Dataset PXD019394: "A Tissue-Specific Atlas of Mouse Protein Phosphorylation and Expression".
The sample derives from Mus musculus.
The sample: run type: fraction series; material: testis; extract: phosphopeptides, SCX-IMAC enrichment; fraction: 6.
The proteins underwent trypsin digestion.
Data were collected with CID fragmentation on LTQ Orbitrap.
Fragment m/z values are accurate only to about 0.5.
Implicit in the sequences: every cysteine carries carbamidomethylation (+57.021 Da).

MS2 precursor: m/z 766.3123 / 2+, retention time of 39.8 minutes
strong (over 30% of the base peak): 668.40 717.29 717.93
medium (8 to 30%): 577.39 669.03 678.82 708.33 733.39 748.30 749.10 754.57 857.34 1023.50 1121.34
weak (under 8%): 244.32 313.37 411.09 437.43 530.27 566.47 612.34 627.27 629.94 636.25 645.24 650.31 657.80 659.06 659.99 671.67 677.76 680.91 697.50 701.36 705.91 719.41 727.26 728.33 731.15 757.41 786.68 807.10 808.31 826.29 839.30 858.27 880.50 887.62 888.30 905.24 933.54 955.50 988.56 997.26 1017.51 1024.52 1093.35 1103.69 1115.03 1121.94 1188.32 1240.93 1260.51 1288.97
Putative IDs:
* SRS[Phospho]PS[Phospho]PDDILER, probability 90%
* S[Phospho]RSPS[Phospho]PDDILER, probability 5%
Modifications: phosphorylation on S3 and phosphorylation on S5; Theoretical neutral mass: 1530.6117 Da; Observed mass: 1530.610 Da
Peaks accounted for for the first candidate: 717.29 (prec-H3PO4²⁺), 857.34 (y7), 1023.50 (y9-H3PO4), 1121.34 (y9), 577.39 (b5-H3PO4), 645.24 (y5), 411.09 (b3), 530.27 (y4), 858.27 (y7+i), 839.30 (y7-H2O), 1017.51 (b9-H3PO4), 627.27 (y5-H2O)